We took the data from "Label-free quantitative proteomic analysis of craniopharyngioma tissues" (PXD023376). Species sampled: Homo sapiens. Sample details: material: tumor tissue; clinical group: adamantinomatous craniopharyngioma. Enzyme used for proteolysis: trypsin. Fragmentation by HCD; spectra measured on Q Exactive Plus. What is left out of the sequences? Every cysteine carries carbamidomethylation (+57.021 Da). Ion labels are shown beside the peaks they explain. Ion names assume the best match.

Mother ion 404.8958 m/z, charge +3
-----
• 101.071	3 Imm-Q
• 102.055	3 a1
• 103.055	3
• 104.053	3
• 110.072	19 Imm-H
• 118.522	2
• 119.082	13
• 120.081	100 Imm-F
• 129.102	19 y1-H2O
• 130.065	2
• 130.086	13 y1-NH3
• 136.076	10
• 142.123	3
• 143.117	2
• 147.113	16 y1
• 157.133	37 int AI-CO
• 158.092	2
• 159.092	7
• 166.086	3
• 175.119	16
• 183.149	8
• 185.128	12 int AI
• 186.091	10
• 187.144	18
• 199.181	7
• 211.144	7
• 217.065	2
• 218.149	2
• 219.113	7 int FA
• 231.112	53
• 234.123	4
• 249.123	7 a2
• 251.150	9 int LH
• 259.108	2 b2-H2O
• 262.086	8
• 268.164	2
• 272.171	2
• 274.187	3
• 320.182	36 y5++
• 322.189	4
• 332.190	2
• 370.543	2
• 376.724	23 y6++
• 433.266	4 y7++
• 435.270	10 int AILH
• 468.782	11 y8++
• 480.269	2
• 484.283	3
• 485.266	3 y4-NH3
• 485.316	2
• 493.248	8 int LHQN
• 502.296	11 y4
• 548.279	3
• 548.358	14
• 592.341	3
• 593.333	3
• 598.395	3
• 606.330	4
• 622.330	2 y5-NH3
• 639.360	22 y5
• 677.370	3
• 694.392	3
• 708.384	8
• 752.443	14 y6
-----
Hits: {"EFAILHQNLK": "almost certain, 99%"}
Molecular formula: C56H89N15O15
Precursor error: -0.6 ppm
Bonds covered: 6 of 9
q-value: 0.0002
Protein match: Sorting nexin-27 (SNX27, Q96L92)
Residues: 199-208
Organism: Homo sapiens
Observed mass: 1211.666 Da